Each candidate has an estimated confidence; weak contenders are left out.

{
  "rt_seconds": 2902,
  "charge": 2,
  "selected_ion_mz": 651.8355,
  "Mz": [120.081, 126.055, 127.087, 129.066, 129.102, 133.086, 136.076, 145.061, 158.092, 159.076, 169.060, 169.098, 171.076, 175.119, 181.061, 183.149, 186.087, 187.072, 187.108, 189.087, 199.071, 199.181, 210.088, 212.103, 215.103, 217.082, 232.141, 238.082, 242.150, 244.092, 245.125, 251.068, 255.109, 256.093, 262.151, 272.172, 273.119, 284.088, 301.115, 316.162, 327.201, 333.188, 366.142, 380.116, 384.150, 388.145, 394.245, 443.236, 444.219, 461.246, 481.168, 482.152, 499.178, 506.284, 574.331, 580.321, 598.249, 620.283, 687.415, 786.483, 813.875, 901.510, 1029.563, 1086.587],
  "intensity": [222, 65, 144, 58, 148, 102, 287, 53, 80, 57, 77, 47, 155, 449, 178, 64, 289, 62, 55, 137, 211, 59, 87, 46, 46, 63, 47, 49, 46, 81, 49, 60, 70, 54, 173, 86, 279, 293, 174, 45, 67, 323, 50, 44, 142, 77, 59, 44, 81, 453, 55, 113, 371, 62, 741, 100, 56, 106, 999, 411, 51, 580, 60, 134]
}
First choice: ESGQDVLLQASR
Confidence: very strong, 99%
Elemental formula: C53H91N17O21
Theoretical neutral mass: 1301.6575 Da
Error: -0.8 ppm
Explained intensity: 70%
Backbone bonds with an ion: 10 of 11
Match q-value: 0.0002
Species: Salpingoeca rosetta
Interpreted peaks: [(175.119, "y1"), (262.151, "y2"), (333.188, "y3"), (461.246, "y4"), (574.331, "y5"), (687.415, "y6"), (786.483, "y7"), (901.510, "y8"), (1029.563, "y9"), (1086.587, "y10"), (217.082, "b2"), (158.092, "y1-NH3"), (245.125, "y2-NH3"), (316.162, "y3-NH3"), (443.236, "y4-H2O"), (444.219, "y4-NH3"), (506.284, "y9-H2O(2+)"), (199.071, "b2-H2O"), (256.093, "b3-H2O"), (384.150, "b4-H2O"), (499.178, "b5-H2O"), (598.249, "b6-H2O"), (189.087, "a2"), (145.061, "SG internal"), (159.076, "AS internal"), (186.087, "GQ internal"), (187.108, "DV-CO internal"), (215.103, "DV internal"), (242.150, "LQ internal"), (244.092, "QD internal"), (255.109, "SGQ-H2O internal"), (273.119, "SGQ internal"), (301.115, "GQD internal"), (388.145, "SGQD internal")]

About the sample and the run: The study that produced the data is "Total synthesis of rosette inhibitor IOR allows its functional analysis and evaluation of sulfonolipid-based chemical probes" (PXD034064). The peptides result from digestion with trypsin.